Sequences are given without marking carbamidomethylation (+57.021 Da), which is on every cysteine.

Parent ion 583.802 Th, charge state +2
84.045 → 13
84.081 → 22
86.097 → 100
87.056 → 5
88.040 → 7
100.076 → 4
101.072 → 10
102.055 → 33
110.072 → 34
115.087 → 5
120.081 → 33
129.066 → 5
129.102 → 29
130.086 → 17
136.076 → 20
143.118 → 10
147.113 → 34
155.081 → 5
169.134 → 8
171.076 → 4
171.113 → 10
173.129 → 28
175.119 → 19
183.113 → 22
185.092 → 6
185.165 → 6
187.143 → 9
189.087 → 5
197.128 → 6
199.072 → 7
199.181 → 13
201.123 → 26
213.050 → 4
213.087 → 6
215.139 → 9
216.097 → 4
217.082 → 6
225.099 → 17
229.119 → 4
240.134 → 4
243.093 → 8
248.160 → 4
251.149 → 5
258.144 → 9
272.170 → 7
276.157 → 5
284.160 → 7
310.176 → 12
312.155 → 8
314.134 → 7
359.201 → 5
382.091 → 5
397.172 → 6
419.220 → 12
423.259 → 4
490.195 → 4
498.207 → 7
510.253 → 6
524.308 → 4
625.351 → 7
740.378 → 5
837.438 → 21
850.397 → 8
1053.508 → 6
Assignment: LSEPDTTLYK
Assignment confidence: very strong, 99%
Next best: none
Theoretical neutral mass: 1165.5867 Da; Explained intensity: 63%; Bond coverage: 9 of 9; Source protein: 26S proteasome non-ATPase regulatory subunit 2 (rpn-1, Q9GZH5); Residues: 51-60
Annotated peaks: 147.113: y1, 310.176: y2, 423.259: y3, 524.308: y4, 625.351: y5, 740.378: y6, 837.438: y7, 419.220: y7++, 1053.508: y9, 201.123: b2, 129.102: y1-H2O, 130.086: y1-NH3, 183.113: b2-H2O, 312.155: b3-H2O, 173.129: a2, 185.092: internal PD-CO, 187.143: internal TL-CO, 189.087: internal SE-CO, 197.128: internal TL-H2O, 199.072: internal SE-H2O, 213.087: internal PD, 215.139: internal TL, 217.082: internal SE, 314.134: internal SEP, 84.045: Imm-E-H2O, 84.081: Imm-K-NH3, 86.097: Imm-L/I, 88.040: Imm-D, 102.055: Imm-E, 136.076: Imm-Y

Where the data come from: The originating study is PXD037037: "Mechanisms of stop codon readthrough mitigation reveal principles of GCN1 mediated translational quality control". Species listed for the study: Caenorhabditis elegans and Homo sapiens. The protein sample was treated with trypsin for digestion. Acquired on Q Exactive HF with HCD.